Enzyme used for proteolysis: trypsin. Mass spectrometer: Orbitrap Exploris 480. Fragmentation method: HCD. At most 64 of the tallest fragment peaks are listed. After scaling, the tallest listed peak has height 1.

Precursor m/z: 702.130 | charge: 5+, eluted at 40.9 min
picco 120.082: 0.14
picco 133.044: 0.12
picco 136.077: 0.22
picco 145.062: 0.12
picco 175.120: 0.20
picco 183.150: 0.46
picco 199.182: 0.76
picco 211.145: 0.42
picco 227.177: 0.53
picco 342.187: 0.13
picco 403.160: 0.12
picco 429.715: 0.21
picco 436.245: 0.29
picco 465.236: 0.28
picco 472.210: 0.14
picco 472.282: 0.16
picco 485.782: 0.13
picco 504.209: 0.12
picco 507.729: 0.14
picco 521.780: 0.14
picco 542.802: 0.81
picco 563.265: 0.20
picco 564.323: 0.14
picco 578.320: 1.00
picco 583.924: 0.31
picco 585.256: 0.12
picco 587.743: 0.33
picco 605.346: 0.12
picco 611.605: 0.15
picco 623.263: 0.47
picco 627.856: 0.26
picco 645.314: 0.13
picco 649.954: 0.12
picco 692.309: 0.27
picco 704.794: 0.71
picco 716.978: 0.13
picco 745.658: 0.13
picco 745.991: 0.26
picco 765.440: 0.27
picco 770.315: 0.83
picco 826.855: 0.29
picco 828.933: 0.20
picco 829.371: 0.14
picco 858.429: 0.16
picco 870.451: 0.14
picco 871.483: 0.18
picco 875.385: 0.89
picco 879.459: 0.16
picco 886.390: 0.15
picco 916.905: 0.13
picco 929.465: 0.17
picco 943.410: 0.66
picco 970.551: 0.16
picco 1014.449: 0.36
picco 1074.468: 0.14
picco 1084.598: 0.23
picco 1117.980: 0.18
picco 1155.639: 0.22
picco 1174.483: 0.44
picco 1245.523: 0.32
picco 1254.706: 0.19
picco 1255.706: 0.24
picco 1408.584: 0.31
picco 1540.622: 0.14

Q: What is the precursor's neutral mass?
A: Neutral mass = 5 × (m/z − 1.00728) = 3505.614 Da.

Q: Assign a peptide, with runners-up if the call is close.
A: LLIAHHADVNAVSGSGNTPLMYAC[+57.0215]AGGHEEC[+57.0215]VR
ID confidence: very strong
Competing matches: none close

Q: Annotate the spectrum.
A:
- b(11)^2+, 578.320
- y(15)^2+, 875.385
- y(13)^2+, 770.315
- b(10)^2+, 542.802
- a(2), 199.182
- y(12)^2+, 704.794
- y(8), 943.410
- b(2), 227.177
- y(11)^2+, 623.263
- PL-28 internal, 183.150
- y(10), 1174.483
- PL internal, 211.145
- y(9), 1014.449
- y(10)^2+, 587.743
- y(11), 1245.523
- y(15)^3+, 583.924
- y(12), 1408.584
- b(8)^2+, 436.245
- y(14)^2+, 826.855
- y(5), 692.309
- b(12)^2+, 627.856
- b(12) iso1, 1255.706
- b(10), 1084.598
- b(11), 1155.639
- imm. Y, 136.077
- b(17)^2+, 828.933
- y(1), 175.120
- y(4), 563.265
- b(12), 1254.706
- y(21)-18^2+, 1117.980
- b(8), 871.483
- b(18)^2+, 879.459
- b(9), 970.551
- y(7), 886.390
- y(6), 829.371
- y(20)-18^2+, 1074.468
- b(18)-18^2+, 870.451
- y(9)^2+, 507.729
- y(8)^2+, 472.210
- PLM internal, 342.187
- y(16)-18^2+, 916.905
- b(9)^2+, 485.782
- imm. C(cam), 133.044
- SG internal, 145.062